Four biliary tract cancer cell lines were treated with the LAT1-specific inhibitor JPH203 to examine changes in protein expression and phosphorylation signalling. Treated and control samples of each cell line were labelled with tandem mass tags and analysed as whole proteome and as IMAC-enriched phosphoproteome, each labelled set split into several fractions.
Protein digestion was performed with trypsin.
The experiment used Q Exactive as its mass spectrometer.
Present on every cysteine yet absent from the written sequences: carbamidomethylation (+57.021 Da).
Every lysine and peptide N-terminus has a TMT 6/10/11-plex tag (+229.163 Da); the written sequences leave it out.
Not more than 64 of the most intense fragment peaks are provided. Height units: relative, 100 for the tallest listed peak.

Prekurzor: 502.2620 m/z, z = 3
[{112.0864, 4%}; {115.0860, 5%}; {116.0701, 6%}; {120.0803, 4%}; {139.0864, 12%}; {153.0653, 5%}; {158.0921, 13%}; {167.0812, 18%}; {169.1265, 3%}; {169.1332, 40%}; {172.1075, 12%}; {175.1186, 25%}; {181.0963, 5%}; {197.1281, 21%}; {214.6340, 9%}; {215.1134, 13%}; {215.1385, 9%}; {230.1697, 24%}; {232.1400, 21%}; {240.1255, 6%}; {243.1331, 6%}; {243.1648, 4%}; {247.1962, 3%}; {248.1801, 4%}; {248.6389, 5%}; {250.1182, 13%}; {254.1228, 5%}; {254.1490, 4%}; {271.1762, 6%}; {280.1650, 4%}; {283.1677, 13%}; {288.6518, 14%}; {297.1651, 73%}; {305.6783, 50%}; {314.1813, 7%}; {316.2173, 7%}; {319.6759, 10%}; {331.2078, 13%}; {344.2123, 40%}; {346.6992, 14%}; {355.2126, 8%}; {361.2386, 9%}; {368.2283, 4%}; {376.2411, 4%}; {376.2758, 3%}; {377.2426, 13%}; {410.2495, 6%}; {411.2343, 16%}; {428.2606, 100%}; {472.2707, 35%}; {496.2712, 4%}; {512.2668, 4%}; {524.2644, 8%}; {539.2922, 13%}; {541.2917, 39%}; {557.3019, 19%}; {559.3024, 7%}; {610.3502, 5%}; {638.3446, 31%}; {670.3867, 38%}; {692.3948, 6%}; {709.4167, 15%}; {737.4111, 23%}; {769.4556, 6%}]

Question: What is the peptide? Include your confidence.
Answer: NQS(ph)PVLEPVGR (prob. 0.99)

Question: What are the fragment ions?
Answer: 175.12 = y1; 232.14 = y2; 331.21 = y3; 428.26 = y4; 214.63 = y4++; 557.30 = y5; 670.39 = y6; 769.46 = y7; 344.21 = b1; 472.27 = b2; 158.09 = y1-NH3; 215.11 = y2-NH3; 314.18 = y3-NH3; 410.25 = y4-H2O; 411.23 = y4-NH3; 539.29 = y5-H2O; 541.29 = b3-H3PO4; 638.34 = b4-H3PO4; 737.41 = b5-H3PO4; 316.22 = a1; 169.13 = int PV-CO; 197.13 = int PV; 215.14 = int LE-CO; 243.13 = int LE; 254.15 = int PVG; 112.09 = imm. R-NH3; 230.17 = intact tag

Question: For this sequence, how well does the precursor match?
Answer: Calculated m/z: 502.2623; error: -0.5 ppm.

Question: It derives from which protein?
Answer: Ribosomal protein S6 kinase alpha-3 (RPS6KA3, P51812), residues 713 to 723.

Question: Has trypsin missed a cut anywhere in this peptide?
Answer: It has none.